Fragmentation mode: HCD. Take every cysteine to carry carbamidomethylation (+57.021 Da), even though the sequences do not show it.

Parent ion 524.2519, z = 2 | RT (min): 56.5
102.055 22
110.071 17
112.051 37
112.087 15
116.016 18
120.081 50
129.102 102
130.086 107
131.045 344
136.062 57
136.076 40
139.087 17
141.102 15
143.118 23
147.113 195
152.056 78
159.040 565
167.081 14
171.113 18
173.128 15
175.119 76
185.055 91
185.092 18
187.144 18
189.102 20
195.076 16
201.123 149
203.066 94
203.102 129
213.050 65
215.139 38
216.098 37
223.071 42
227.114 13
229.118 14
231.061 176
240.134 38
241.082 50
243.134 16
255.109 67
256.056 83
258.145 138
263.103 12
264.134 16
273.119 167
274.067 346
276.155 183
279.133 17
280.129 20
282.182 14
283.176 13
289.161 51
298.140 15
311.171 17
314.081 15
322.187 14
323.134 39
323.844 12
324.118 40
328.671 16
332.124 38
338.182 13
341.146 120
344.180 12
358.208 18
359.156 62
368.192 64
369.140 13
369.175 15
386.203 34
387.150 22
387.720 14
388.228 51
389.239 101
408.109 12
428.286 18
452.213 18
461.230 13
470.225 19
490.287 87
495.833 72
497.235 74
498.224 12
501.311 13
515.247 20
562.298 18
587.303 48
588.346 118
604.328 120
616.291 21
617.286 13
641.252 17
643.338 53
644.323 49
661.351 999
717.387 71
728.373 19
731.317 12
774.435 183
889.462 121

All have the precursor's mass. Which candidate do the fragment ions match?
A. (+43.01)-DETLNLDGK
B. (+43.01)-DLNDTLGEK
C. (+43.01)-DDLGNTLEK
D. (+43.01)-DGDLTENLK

(+43.01)-DDLGNTLEK, labeled C. In terms of matched b and y ions, the counts are 3 for A, 4 for B, 12 for C and 4 for D.

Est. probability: 99%
Assigned peaks:
| m/z | ion |
|---|---|
| 661.351 | y6 |
| 159.040 | b1 |
| 274.067 | b2 |
| 131.045 | a1 |
| 147.113 | y1 |
| 774.435 | y7 |
| 276.155 | y2 |
| 273.119 | int. GNT |
| 201.123 | int. DL-CO |
| 258.145 | y2-H2O |
| 889.462 | y8 |
| 604.328 | y5 |
| 130.086 | y1-NH3 |
| 129.102 | y1-H2O |
| 389.239 | y3 |
| 490.287 | y4 |
| 256.056 | b2-H2O |
| 255.109 | int. GNT-H2O |
| 359.156 | a3 |
| 643.338 | y6-H2O |
| 644.323 | y6-NH3 |
| 587.303 | y5-NH3 |
| 215.139 | int. TL |
| 216.098 | int. NT |
| 386.203 | int. LGNT |
| 143.118 | int. LG-CO |
| 102.055 | imm(E) |
| 387.150 | b3 |
| 515.247 | precursor-H2O²⁺ |
| 171.113 | int. LG |
| 187.144 | int. TL-CO |
| 641.252 | b6-H2O |
| 243.134 | int. LE |
| 229.118 | int. DL |
| 387.720 | y7²⁺ |
| 369.140 | b3-H2O |
| 344.180 | int. TLE |